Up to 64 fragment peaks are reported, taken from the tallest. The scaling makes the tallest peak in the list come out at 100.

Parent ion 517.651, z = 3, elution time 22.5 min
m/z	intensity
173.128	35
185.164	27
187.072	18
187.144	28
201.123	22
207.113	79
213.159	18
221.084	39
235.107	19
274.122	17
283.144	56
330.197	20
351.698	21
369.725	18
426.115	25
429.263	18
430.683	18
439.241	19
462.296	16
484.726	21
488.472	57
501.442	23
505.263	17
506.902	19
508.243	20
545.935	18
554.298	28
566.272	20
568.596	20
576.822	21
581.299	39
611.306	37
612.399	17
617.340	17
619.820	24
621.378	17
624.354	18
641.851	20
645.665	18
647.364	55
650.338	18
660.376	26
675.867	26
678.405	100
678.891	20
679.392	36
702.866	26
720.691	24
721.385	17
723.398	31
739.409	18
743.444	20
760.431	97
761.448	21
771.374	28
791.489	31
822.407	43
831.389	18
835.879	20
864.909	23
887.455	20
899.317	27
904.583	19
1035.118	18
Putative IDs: {"K[+4.0251]QSLGELIGTLNAAK[+4.0251]": "60%", "another sequence or form": "40%"}
Peak labels: y7 = 678.41, b6 = 647.36, y8 = 791.49

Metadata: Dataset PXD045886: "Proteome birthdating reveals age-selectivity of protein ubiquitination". This sample is of Homo sapiens origin. The digesting enzyme was trypsin. Recorded with HCD fragmentation (instrument: Orbitrap Fusion Lumos).